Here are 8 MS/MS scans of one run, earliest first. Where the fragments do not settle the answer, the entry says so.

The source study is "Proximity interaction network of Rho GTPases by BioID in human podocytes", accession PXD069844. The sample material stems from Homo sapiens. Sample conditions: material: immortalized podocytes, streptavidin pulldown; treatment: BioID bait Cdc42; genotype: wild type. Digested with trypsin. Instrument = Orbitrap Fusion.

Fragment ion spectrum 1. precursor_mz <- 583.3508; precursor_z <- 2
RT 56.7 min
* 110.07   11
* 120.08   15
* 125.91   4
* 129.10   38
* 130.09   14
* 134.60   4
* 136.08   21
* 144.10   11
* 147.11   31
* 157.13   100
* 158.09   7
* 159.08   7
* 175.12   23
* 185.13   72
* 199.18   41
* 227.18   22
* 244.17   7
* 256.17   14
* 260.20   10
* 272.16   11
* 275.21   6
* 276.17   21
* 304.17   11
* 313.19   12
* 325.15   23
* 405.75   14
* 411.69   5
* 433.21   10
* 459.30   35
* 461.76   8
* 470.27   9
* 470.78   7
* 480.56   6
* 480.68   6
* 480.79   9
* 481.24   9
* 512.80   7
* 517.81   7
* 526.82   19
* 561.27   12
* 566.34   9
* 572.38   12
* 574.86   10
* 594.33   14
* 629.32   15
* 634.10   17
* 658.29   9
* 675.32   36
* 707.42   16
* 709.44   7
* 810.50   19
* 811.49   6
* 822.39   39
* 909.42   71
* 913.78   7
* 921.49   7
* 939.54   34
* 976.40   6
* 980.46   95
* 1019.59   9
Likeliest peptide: LLETHLPSKK (99%)
Chemical formula: C53H92N14O15
Share of listed intensity explained: 34%
Source protein: Nucleolar protein 56 (NOP56, O00567)
Position in protein: 79-88
Order taken from the database: P7-S8
Identified fragments:
110.07	immonium H
129.10	y1-H2O
130.09	y1-NH3
147.11	y1
199.18	a2
227.18	b2
275.21	y2
313.19	internal-PSK
405.75	y7++
459.30	y4
461.76	y8-NH3++
470.27	y8++
481.24	internal-LETH
517.81	y9-H2O++
526.82	y9++
572.38	y5
594.33	b5
707.42	b6
709.44	y6
810.50	y7
939.54	y8
1019.59	b9

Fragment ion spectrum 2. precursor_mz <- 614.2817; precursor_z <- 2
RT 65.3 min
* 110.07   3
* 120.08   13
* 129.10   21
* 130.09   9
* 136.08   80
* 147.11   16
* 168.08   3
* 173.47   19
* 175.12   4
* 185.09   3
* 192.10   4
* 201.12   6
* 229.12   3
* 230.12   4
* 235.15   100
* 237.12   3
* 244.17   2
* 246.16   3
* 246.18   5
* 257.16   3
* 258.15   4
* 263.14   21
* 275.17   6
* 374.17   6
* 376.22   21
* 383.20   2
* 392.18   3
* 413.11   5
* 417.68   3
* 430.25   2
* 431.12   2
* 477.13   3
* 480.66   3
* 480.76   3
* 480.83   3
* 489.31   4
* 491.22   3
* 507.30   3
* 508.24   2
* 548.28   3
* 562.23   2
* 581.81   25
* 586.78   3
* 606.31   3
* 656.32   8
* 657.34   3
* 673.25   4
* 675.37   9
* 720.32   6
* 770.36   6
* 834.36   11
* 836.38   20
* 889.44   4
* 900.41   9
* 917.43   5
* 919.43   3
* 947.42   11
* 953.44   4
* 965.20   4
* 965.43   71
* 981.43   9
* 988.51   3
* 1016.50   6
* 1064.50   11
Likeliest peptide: YVEC(cm)S(fo)ALTQK (90%)
Chemical formula: C52H82N12O20S
Share of listed intensity explained: 66%
Order taken from the database: S5-A6
Identified fragments:
129.10	y1-H2O
130.09	y1-NH3
136.08	immonium Y
147.11	y1
201.12	internal-VE-CO
229.12	internal-VE
230.12	internal-TQ
235.15	a2
257.16	y2-H2O
258.15	y2-NH3
263.14	b2
275.17	y2
376.22	y3
392.18	b3
477.13	internal-EC(cm)S(fo)A
489.31	y4
675.37	y6
836.38	y7
947.42	y8-H2O
965.43	y8
1064.50	y9

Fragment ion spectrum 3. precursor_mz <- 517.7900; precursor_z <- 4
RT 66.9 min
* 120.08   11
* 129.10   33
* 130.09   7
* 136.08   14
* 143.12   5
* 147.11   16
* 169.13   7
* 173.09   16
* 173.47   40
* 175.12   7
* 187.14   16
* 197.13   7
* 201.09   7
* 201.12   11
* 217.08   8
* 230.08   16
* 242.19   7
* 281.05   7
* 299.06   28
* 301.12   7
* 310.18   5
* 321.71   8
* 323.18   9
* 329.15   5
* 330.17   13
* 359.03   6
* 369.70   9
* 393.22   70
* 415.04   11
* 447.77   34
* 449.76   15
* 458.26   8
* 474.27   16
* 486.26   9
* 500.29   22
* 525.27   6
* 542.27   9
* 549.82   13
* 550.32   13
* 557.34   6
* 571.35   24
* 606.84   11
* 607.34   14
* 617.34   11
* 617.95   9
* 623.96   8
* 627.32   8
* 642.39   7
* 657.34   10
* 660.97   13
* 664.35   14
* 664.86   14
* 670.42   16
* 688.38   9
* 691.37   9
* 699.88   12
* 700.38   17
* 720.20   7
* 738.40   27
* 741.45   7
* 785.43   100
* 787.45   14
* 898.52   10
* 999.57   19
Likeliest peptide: LKSELVAN(deam)NVTLPAGEQRK (65%) or LKSELVANN(deam)VTLPAGEQRK (30%)
Source protein: Lamina-associated polypeptide 2, isoform alpha (TMPO, P42166)
Position in protein: 16-34
Identified fragments for the leading candidate:
129.10	y1-H2O
130.09	y1-NH3
147.11	y1
201.12	internal-VT
217.08	internal-SE
230.08	internal-N(deam)N
242.19	b2
301.12	internal-AN(deam)N
329.15	internal-N(deam)NV
330.17	internal-SEL
393.22	y7++
449.76	y8++
458.26	b4
500.29	y9++
549.82	y10++
550.32	y10++ isotope
571.35	b5
606.84	y11++
607.34	y11++ isotope
617.34	y5
664.35	y12++
664.86	y12++ isotope
670.42	b6
688.38	y6
691.37	y13-NH3++
699.88	y13++
700.38	y13++ isotope
741.45	b7
785.43	y7
898.52	y8
999.57	y9

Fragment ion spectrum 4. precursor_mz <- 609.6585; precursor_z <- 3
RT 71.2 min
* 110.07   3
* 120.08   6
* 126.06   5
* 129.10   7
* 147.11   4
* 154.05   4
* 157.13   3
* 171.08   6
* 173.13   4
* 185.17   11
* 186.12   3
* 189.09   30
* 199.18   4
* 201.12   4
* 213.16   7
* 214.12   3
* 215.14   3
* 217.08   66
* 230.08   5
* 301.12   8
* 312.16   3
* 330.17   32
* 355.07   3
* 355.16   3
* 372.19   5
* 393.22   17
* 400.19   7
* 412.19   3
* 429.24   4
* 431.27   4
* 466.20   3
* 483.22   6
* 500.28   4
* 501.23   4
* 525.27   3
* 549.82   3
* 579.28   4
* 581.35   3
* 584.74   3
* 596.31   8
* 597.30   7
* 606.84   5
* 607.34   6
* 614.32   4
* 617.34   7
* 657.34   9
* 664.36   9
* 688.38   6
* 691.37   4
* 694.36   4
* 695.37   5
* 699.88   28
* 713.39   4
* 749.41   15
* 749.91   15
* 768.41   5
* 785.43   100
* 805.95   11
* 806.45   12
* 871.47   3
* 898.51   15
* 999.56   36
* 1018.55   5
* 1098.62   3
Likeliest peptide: SELVANN(deam)VTLPAGEQRK (55%) or SELVAN(deam)NVTLPAGEQRK (45%)
Source protein: Lamina-associated polypeptide 2, isoform alpha (TMPO, P42166)
Position in protein: 18-34
Identified fragments for the leading candidate:
129.10	y1-H2O
147.11	y1
173.13	internal-VT-CO
185.17	internal-LV-CO
189.09	a2
201.12	internal-VT
213.16	internal-LV
215.14	internal-TL
217.08	b2
230.08	internal-NN(deam)
301.12	internal-ANN(deam)
312.16	b3-H2O
330.17	b3
355.16	internal-PAGE
393.22	y7++
400.19	internal-VANN(deam)
429.24	b4
431.27	y3
483.22	internal-PAGEQ
500.28	b5
549.82	y10++
596.31	b6-H2O
614.32	b6
617.34	y5
664.36	y12++
688.38	y6
691.37	y13-NH3++
699.88	y13++
749.41	y14++
749.91	y14++ isotope
768.41	y7-NH3
785.43	y7
805.95	y15++
806.45	y15++ isotope
898.51	y8
999.56	y9

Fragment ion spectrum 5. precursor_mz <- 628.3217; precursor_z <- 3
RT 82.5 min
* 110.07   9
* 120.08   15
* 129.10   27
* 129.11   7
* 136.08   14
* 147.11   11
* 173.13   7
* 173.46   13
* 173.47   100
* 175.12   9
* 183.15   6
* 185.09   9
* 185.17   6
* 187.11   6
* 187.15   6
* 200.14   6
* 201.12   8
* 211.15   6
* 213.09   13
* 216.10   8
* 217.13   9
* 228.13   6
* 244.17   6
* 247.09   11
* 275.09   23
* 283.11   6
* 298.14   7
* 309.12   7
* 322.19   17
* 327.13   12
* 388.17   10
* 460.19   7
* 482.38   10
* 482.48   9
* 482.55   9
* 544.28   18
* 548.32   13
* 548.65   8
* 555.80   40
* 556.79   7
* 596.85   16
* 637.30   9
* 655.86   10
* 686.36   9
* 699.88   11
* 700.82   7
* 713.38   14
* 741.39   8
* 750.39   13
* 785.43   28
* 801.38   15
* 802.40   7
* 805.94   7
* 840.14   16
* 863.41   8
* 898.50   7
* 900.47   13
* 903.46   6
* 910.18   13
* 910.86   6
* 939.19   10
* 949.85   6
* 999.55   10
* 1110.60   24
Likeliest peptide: ETNLDSLPLVDTHSK(cm)R (35%)
Identified fragments:
110.07	immonium H
175.12	y1
213.09	b2-H2O
327.13	b3-H2O
555.80	y9++
655.86	y11++
686.36	y5
713.38	y12++
801.38	y6
900.47	y7
1110.60	y9

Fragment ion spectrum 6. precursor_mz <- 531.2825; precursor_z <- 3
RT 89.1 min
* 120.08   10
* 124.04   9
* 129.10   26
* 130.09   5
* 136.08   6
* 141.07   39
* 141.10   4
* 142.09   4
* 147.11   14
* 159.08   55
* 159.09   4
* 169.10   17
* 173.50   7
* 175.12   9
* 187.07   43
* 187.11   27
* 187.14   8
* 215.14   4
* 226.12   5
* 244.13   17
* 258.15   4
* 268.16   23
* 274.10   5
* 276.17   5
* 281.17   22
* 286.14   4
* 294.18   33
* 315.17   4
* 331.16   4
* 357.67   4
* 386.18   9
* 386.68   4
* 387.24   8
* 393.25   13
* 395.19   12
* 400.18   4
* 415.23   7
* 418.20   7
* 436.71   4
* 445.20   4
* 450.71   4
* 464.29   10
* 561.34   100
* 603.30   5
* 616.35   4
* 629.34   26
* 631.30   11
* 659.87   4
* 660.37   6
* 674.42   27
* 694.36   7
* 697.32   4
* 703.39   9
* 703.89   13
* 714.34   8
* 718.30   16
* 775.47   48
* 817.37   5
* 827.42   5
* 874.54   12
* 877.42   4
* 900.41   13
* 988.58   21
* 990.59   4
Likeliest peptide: GESSGK(cm)NVTLPAVFK (75%)
Identified fragments:
120.08	immonium F
129.10	y1-H2O
130.09	y1-NH3
141.10	internal-PA-CO
147.11	y1
159.08	a2
169.10	internal-PA
187.07	b2
187.14	internal-TL-CO
215.14	internal-TL
244.13	internal-GK(cm)
268.16	internal-PAV
274.10	b3
276.17	y2-H2O
281.17	y5++
294.18	y2
331.16	internal-SGK(cm)
393.25	y3
400.18	b8-H2O++
415.23	internal-PAVF
445.20	internal-SGK(cm)N
450.71	b9-H2O++
464.29	y4
561.34	y5
616.35	y11++
659.87	y12++
660.37	y12++ isotope
674.42	y6
703.39	y13++
703.89	y13++ isotope
718.30	b7
775.47	y7
817.37	b8
874.54	y8
900.41	b9-H2O
988.58	y9

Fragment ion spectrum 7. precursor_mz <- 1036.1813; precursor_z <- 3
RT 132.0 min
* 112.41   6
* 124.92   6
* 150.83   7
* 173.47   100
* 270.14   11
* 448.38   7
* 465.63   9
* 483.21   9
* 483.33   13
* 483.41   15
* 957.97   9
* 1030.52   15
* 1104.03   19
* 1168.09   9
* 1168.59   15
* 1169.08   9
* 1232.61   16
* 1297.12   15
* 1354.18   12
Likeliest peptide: ISSLLEEQFQQGK(cm)LLAC(cm)IASRPGQC(cm)GR (30%)
Identified fragments:
270.14	b3-H2O
957.97	y17-NH3++
1030.52	y18++
1104.03	y19++
1168.09	y20++
1168.59	y20++ isotope
1232.61	y21++
1297.12	y22++

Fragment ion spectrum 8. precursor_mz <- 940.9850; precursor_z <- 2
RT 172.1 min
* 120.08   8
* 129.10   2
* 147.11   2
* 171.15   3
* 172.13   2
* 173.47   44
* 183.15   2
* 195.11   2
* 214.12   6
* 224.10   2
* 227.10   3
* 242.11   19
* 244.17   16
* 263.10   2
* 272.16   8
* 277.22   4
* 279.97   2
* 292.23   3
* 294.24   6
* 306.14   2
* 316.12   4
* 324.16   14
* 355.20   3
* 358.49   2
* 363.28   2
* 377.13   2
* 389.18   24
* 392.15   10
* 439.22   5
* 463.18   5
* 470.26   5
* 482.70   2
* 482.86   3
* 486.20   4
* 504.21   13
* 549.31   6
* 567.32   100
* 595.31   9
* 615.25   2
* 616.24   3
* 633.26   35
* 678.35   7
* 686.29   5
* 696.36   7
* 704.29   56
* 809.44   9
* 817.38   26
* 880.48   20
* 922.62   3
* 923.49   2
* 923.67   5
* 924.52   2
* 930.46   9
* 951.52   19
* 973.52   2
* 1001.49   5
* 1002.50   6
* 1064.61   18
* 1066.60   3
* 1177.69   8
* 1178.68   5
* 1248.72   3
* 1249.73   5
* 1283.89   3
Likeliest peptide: (fo)-NVFDEAILAALEPPEPK (90%)
Chemical formula: C86H133N19O28
Share of listed intensity explained: 79%
Source protein: Cell division control protein 42 homolog (CDC42, P60953)
Position in protein: 167-183
Order taken from the database: N1-V2, P14-E15
Identified fragments:
120.08	immonium F
129.10	y1-H2O
147.11	y1
195.11	internal-PP
214.12	a2
224.10	b2-H2O
227.10	internal-EP
242.11	b2
244.17	y2
263.10	internal-FD
306.14	internal-EPP-H2O
316.12	internal-DEA
324.16	internal-EPP
355.20	y3-H2O
389.18	b3
392.15	internal-FDE
463.18	internal-FDEA
470.26	y4
486.20	b4-H2O
504.21	b4
549.31	y5-H2O
567.32	y5
615.25	b5-H2O
633.26	b5
678.35	y6-H2O
686.29	b6-H2O
696.36	y6
704.29	b6
809.44	y7
817.38	b7
880.48	y8
930.46	b8
951.52	y9
1001.49	b9
1002.50	b9 isotope
1064.61	y10
1177.69	y11
1248.72	y12